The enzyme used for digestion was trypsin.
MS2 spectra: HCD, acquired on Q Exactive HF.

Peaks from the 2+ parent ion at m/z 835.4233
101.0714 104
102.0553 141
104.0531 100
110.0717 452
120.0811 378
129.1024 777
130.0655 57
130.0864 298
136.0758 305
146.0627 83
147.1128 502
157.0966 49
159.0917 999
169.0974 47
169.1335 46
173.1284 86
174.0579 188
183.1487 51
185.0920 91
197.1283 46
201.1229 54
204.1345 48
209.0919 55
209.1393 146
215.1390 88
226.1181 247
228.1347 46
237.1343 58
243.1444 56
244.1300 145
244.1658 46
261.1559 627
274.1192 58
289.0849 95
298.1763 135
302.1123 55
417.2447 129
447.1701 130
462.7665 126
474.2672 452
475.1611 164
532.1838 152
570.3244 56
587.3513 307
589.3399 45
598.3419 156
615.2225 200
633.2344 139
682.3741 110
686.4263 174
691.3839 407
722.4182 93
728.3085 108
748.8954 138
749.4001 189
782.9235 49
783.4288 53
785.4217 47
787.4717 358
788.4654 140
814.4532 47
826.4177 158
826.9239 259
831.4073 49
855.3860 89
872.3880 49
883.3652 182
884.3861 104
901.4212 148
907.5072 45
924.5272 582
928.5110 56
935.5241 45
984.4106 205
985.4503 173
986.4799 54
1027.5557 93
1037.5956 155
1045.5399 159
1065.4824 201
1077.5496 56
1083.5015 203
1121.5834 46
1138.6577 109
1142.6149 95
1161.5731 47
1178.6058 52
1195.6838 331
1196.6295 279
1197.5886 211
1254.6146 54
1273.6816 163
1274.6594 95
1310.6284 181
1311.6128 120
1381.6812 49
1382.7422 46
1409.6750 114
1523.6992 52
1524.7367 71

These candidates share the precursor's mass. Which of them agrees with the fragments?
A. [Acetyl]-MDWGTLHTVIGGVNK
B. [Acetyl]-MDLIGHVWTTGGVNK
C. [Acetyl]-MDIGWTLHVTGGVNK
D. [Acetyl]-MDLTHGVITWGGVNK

A, peptide [Acetyl]-MDWGTLHTVIGGVNK.

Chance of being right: 0.99
Peak assignments:
* 147.1128 = y1
* 261.1559 = y2
* 417.2447 = y4
* 474.2672 = y5
* 587.3513 = y6
* 686.4263 = y7
* 787.4717 = y8
* 924.5272 = y9
* 462.7665 = y9 2+
* 1037.5956 = y10
* 1138.6577 = y11
* 1195.6838 = y12
* 598.3419 = y12 2+
* 691.3839 = y13 2+
* 748.8954 = y14 2+
* 174.0579 = b1
* 289.0849 = b2
* 475.1611 = b3
* 532.1838 = b4
* 633.2344 = b5
* 883.3652 = b7
* 984.4106 = b8
* 1083.5015 = b9
* 1310.6284 = b12
* 1409.6750 = b13
* 129.1024 = y1-H2O
* 130.0864 = y1-NH3
* 243.1444 = y2-H2O
* 244.1300 = y2-NH3
* 570.3244 = y6-NH3
* 907.5072 = y9-NH3
* 589.3399 = y12-H2O 2+
* 682.3741 = y13-H2O 2+
* 615.2225 = b5-H2O
* 728.3085 = b6-H2O
* 1065.4824 = b9-H2O
* 146.0627 = a1
* 447.1701 = a3
* 855.3860 = a7
* 826.4177 = p-H2O 2+
* 157.0966 = internal GV
* 173.1284 = internal TV-CO
* 197.1283 = internal TL-H2O
* 201.1229 = internal TV
* 215.1390 = internal TL
* 228.1347 = internal IGG
* 274.1192 = internal DW-CO
* 302.1123 = internal DW
* 104.0531 = immonium M
* 110.0717 = immonium H
* 159.0917 = immonium W
* 749.4001 = y14 2+ 13C
* 826.9239 = p-H2O 2+ 13C